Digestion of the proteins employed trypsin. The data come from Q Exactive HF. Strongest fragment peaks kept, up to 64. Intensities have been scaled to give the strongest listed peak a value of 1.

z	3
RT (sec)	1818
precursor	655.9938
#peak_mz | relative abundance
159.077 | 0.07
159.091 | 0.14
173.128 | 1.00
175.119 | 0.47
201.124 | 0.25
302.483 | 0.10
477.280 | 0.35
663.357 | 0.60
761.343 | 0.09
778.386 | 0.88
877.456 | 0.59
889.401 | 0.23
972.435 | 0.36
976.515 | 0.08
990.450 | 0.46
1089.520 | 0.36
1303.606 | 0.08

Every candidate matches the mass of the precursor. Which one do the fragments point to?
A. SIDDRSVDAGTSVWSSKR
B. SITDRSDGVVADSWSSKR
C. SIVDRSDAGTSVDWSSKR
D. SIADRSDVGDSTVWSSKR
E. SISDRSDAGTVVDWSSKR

Result: E, SISDRSDAGTVVDWSSKR. Ion types: b and y; matched: 5 for A, 5 for B, 8 for C, 5 for D and 12 for E.

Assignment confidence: very high, 99%
Explained peaks: int(GT) at 159.077 | imm W at 159.091 | a2 at 173.128 | y1 at 175.119 | b2 at 201.124 | y4 at 477.280 | y5 at 663.357 | b7 at 761.343 | y6 at 778.386 | y7 at 877.456 | b9 at 889.401 | b10-H2O at 972.435 | y8 at 976.515 | b10 at 990.450 | b11 at 1089.520 | b13 at 1303.606